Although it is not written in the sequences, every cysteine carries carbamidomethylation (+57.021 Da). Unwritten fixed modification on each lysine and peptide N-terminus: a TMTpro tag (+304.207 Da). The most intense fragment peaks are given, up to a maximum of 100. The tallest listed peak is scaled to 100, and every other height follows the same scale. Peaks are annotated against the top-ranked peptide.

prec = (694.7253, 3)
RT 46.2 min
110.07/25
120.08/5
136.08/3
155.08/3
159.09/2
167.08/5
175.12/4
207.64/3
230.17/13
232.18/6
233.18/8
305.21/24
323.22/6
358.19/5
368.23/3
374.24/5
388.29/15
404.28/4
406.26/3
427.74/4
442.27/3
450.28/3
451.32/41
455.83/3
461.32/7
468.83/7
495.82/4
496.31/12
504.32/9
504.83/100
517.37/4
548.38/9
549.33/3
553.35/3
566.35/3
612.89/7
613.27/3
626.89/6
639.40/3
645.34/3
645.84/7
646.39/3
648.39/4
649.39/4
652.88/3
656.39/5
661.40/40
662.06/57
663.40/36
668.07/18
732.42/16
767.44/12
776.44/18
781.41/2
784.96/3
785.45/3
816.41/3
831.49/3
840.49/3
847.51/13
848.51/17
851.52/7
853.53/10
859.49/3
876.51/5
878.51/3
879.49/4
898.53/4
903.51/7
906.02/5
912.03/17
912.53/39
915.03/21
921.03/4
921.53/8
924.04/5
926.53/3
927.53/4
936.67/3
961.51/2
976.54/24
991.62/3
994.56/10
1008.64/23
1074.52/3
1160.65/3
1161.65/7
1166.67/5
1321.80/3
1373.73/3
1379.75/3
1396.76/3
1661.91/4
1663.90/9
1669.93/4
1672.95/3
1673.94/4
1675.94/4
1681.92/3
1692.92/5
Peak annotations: 120.08 [Imm-F] | 305.21 [whole tag] | 451.32 [y_1] | 461.32 [b_1] | 495.82 [b_3-H2O++] | 496.31 [b_3-NH3++] | 504.83 [b_3++] | 553.35 [b_4++] | 566.35 [y_2] | 626.89 [b_5++] | 661.40 [b_6-H3PO4++] | 662.06 [parent-H3PO4+++] | 663.40 [y_3] | 732.42 [y_4-H3PO4] | 767.44 [b_8-H3PO4++] | 879.49 [y_5-H3PO4] | 976.54 [y_6-H3PO4] | 991.62 [b_3-NH3] | 1008.64 [b_3] | 1074.52 [y_6]
What it could be:
1. RKDPFS[Phospho]PDK (confidence 0.99)
Modifications: phosphorylation on S6
Formula: C72[13C]21H152N17[15N]6O27P
Calculated mass: 2081.1492 Da
Share of listed intensity explained: 46%
Backbone bonds with an ion: 7 of 8
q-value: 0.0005
From protein: Breast cancer metastasis-suppressor 1-like protein (BRMS1L, Q5PSV4)
Species: Homo sapiens
Neutral mass: 2081.154 Da
Order not fixed by the main ion series: K2-D3

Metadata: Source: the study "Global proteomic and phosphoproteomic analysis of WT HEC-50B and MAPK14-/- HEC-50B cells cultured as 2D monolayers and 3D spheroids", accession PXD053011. The material is from Homo sapiens. CSK lysis, reduction/alkylation, LysC/trypsin digestion, TMTpro 16plex labelling, pooling, high pH reversed-phase fractionation, Fe-NTA phosphopeptide enrichment; nanoLC on Aurora C18, 100 min gradient, Orbitrap Exploris 480 turboTMTpro, HCD. The proteins were cleaved with trypsin. Which instrument and fragmentation? Orbitrap Exploris 480 and HCD.